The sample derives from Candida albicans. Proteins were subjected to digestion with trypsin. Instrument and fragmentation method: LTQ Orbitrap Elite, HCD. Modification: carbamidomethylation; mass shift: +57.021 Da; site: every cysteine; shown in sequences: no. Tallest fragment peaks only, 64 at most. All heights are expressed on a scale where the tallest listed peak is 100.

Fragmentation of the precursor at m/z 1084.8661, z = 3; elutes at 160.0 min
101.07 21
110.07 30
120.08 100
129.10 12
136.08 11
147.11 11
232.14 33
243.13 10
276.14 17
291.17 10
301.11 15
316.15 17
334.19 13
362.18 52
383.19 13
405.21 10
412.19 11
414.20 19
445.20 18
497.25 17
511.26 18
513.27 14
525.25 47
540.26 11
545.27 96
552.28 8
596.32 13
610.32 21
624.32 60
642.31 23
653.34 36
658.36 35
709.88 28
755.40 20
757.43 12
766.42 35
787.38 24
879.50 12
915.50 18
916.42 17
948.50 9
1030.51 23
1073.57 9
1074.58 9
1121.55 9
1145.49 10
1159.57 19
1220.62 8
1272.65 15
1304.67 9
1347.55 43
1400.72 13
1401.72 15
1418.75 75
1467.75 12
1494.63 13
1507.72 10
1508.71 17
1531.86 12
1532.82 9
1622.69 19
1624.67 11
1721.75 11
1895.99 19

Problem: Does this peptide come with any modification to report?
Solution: Modified: yes (cyclisation to pyroglutamate on the N-terminus).

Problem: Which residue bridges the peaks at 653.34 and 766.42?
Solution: gap=113.08; residue=leucine or isoleucine (L/I); residue mass=113.08

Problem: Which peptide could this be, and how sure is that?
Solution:
* (-17.03)-QLHYVYENDSDFQVIPTFGHLITFNSGK: 99%

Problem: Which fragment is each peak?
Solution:
| m/z | ion |
|---|---|
| 101.07 | Q immonium |
| 110.07 | H immonium |
| 120.08 | F immonium |
| 129.10 | y1-H2O |
| 136.08 | Y immonium |
| 147.11 | y1 |
| 276.14 | int(FQ) |
| 291.17 | y3 |
| 334.19 | a3 |
| 362.18 | b3 |
| 405.21 | y4 |
| 497.25 | a4 |
| 525.25 | b4 |
| 540.26 | int(PTFGH) |
| 552.28 | y5 |
| 596.32 | a5 |
| 624.32 | b5 |
| 653.34 | y6 |
| 709.88 | y13++ |
| 766.42 | y7 |
| 787.38 | b6 |
| 879.50 | y8 |
| 916.42 | b7 |
| 1073.57 | y10 |
| 1074.58 | y10 13C |
| 1145.49 | b9 |
| 1304.67 | y12-NH3 |
| 1347.55 | b11 |
| 1401.72 | y13-NH3 |
| 1418.75 | y13 |
| 1494.63 | b12 |
| 1622.69 | b13 |
| 1721.75 | b14 |

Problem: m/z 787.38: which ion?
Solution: The ion at m/z 787.38 is b6, corresponding to the first 6 residues (QLHYVY), charge 1+.

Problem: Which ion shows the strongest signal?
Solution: The signal at m/z 120.08 corresponds to F immonium, namely the immonium ion of phenylalanine.

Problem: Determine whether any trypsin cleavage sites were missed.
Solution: Missed sites: 0.

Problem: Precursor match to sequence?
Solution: Compared with the calculated m/z (1084.8594), the error amounts to +6.2 ppm.